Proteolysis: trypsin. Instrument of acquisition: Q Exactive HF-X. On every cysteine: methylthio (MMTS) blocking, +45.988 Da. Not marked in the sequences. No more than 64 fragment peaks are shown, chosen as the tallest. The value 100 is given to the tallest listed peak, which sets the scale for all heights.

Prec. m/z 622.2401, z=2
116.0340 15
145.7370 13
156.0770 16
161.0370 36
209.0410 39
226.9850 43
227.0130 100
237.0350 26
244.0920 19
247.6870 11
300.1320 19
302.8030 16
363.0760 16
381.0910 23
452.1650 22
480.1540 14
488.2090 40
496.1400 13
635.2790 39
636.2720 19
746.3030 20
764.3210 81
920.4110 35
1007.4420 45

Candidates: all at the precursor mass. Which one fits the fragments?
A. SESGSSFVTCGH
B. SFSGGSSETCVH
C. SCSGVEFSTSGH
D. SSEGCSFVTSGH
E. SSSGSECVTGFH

Best fit: C

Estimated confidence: 99%
Matched peaks:
| m/z | ion |
|---|---|
| 156.0770 | y1+ |
| 300.1320 | y3+ |
| 488.2090 | y5+ |
| 635.2790 | y6+ |
| 764.3210 | y7+ |
| 920.4110 | y9+ |
| 1007.4420 | y10+ |
| 237.0350 | b2+ |
| 381.0910 | b4+ |
| 480.1540 | b5+ |
| 746.3030 | y7-H2O+ |
| 363.0760 | b4-H2O+ |
| 209.0410 | a2+ |
| 452.1650 | a5+ |